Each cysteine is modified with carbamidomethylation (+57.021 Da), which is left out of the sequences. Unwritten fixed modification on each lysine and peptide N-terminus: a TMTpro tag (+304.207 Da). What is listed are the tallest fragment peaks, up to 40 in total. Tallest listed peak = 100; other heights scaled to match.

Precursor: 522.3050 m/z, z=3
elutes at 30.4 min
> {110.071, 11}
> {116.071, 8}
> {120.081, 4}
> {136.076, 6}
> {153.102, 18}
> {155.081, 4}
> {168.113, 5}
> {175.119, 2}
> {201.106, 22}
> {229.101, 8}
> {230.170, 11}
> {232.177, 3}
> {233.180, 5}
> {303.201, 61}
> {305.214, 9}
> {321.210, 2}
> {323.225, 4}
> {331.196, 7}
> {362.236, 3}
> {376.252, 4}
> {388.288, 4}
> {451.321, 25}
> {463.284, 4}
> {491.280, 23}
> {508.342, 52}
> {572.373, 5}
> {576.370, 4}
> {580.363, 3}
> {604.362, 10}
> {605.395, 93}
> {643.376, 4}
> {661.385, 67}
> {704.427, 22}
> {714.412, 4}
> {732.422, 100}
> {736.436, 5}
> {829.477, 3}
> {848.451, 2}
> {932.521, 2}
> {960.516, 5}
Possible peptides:
1. GQ(+0.98)IGAPMPGK 99%
Mass error: -0.5 ppm; Intensity explained: 84%; Bonds covered: 9 of 9; Neutral mass: 1563.893 Da; Order taken from the database: none
Explained peaks:
> {110.071, 11} "?"
> {116.071, 8} "?"
> {120.081, 4} "?"
> {136.076, 6} "?"
> {153.102, 18} "?"
> {155.081, 4} "int PG"
> {168.113, 5} "?"
> {175.119, 2} "?"
> {201.106, 22} "int PM-28"
> {229.101, 8} "int PM"
> {230.170, 11} "?"
> {232.177, 3} "?"
> {233.180, 5} "?"
> {303.201, 61} "y3^2+"
> {305.214, 9} "whole tag"
> {321.210, 2} "?"
> {323.225, 4} "?"
> {331.196, 7} "?"
> {362.236, 3} "b1"
> {376.252, 4} "?"
> {388.288, 4} "?"
> {451.321, 25} "y1"
> {463.284, 4} "a2"
> {491.280, 23} "b2"
> {508.342, 52} "y2"
> {572.373, 5} "?"
> {576.370, 4} "a3"
> {580.363, 3} "?"
> {604.362, 10} "b3"
> {605.395, 93} "y3"
> {643.376, 4} "b4-18"
> {661.385, 67} "b4"
> {704.427, 22} "a5"
> {714.412, 4} "b5-18"
> {732.422, 100} "b5"
> {736.436, 5} "y4"
> {829.477, 3} "b6"
> {848.451, 2} "?"
> {932.521, 2} "a7"
> {960.516, 5} "b7"

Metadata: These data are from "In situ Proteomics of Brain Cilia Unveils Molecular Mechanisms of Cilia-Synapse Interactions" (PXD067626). The biological material was derived from Mus musculus. Sample conditions: extract: streptavidin-enriched biotinylated proteins; fraction: fraction 5. Proteins were cut into peptides with trypsin. Fragmentation was done with HCD.